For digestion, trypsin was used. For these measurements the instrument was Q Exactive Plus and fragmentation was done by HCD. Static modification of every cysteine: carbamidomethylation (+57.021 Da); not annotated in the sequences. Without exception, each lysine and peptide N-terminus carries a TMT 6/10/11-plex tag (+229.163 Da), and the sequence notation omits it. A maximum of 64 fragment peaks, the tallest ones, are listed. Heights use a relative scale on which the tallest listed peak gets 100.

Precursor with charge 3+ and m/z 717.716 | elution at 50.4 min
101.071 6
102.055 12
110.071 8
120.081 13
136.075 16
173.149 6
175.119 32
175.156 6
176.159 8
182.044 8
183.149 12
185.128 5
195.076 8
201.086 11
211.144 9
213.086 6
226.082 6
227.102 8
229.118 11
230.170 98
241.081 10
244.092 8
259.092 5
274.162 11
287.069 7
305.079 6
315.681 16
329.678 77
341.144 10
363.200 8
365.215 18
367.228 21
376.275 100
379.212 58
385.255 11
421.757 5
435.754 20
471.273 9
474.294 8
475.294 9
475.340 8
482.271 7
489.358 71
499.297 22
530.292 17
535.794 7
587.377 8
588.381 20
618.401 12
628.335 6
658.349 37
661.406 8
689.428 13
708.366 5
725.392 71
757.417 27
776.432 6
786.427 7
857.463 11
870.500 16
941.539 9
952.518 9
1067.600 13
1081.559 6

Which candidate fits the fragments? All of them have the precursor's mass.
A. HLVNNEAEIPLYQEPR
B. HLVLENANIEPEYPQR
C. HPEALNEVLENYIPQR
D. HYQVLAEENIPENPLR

(D)
Matched b and y ion counts: 2 for A, 2 for B, 2 for C and 19 for D.

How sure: very strong
Peak assignments: 101.071 Q immonium | 102.055 E immonium | 110.071 H immonium | 136.075 Y immonium | 175.119 y1 | 183.149 internal-IP-28 | 185.128 internal-LA | 201.086 internal-AE | 211.144 internal-IP | 226.082 internal-EN-18 | 227.102 internal-PE | 230.170 intact tag | 241.081 internal-EE-18 | 244.092 internal-EN | 259.092 internal-EE | 329.678 b3(2+) | 341.144 internal-PEN | 363.200 y6(2+) | 367.228 b1 | 379.212 b4(2+) | 385.255 y3 | 435.754 b5(2+) | 471.273 b6(2+) | 482.271 y4-17 | 499.297 y4 | 530.292 b2 | 535.794 b7(2+) | 628.335 y5 | 658.349 b3 | 708.366 y6-17 | 725.392 y6 | 757.417 b4 | 870.500 b5 | 941.539 b6 | 952.518 y8 | 1081.559 y9